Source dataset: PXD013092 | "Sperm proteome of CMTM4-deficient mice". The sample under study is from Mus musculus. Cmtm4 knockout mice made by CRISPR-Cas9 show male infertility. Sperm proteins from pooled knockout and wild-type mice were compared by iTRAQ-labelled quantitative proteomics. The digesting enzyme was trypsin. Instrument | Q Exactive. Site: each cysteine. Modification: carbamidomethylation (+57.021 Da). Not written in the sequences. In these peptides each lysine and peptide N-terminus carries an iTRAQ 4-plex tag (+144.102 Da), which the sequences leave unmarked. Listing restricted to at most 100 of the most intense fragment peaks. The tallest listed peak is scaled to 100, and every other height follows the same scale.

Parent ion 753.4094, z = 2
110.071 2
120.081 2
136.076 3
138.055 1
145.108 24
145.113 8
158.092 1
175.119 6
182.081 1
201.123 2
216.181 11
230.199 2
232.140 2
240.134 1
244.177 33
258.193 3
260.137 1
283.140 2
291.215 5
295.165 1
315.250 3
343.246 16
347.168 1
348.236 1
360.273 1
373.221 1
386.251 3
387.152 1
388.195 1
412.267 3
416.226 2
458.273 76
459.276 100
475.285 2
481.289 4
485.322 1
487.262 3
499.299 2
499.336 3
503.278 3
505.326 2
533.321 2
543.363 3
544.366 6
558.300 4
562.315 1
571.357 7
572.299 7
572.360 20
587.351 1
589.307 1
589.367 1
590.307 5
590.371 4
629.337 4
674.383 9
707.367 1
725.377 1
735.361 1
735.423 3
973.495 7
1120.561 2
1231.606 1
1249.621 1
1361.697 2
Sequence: LQFPSDSPTLTR, good
Mass error: +2.3 ppm
Explained intensity: 15%
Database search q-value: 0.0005
Protein match: Tubulin-specific chaperone E (Tbce, Q8CIV8)
Location: 191-202
Neutral mass: 1504.804 Da
Order not shown by the fragments: P4-D6, P8-T11
Annotation: 120.081 F immonium | 145.108 tag ion | 158.092 y1-NH3 | 175.119 y1 | 230.199 a1 | 258.193 b1 | 386.251 b2 | 505.326 a3 | 533.321 b3 | 587.351 y5 | 674.383 y6 | 973.495 y9 | 1120.561 y10 | 1231.606 y11-NH3